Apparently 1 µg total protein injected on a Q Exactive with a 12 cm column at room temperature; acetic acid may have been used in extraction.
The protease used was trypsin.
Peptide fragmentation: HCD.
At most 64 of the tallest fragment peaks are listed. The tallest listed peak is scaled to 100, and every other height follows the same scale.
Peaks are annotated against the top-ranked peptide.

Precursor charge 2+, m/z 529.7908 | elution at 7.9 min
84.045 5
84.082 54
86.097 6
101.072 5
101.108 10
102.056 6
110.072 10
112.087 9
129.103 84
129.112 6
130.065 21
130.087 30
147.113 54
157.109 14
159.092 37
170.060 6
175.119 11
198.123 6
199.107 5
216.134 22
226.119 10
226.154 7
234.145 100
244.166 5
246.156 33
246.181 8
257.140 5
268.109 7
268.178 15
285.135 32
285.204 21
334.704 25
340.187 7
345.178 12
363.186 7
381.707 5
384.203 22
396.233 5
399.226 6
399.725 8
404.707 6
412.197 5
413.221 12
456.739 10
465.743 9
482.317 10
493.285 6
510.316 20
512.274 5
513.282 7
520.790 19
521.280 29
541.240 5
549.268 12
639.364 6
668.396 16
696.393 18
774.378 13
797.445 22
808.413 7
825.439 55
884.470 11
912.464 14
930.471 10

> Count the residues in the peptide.
8 amino acid residues.

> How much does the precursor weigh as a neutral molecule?
It is 1057.567 Da, since (m/z − 1.00728) × 2 gives that value.

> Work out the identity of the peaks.
84.045: immonium E-H2O, 84.082: immonium K-NH3, 101.072: immonium Q, 101.108: immonium K, 102.056: immonium E, 112.087: immonium R-NH3, 129.103: y1-H2O+, 129.112: a1+, 130.087: y1-NH3+, 147.113: y1+, 159.092: immonium W, 198.123: internal PQ-CO, 216.134: y2-H2O+, 226.119: internal PQ, 226.154: internal KP, 234.145: y2+, 268.178: b2-NH3+, 285.204: b2+, 340.187: b5-NH3++, 345.178: y3-H2O+, 363.186: y3+, 404.707: b6-NH3++, 412.197: internal PQW, 413.221: b6++, 456.739: b7++, 482.317: a4+, 493.285: b4-NH3+, 510.316: b4+, 520.790: p-H2O++, 521.280: p-NH3++, 541.240: internal PQWE, 549.268: y4+, 668.396: a5+, 696.393: b5+, 774.378: y6+, 797.445: a6+, 808.413: b6-NH3+, 825.439: b6+, 884.470: y7-H2O+, 912.464: b7+

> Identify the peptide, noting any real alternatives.
RKPQWESK (very high, 99%)

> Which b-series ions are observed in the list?
b2, b4, b5, b6 and b7.

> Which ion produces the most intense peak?
That's y2+ at m/z 234.145, in other words the last 2 residues (SK), charge 1+.

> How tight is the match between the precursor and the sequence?
The calculated value is m/z 529.7907, and the resulting error is +0.2 ppm.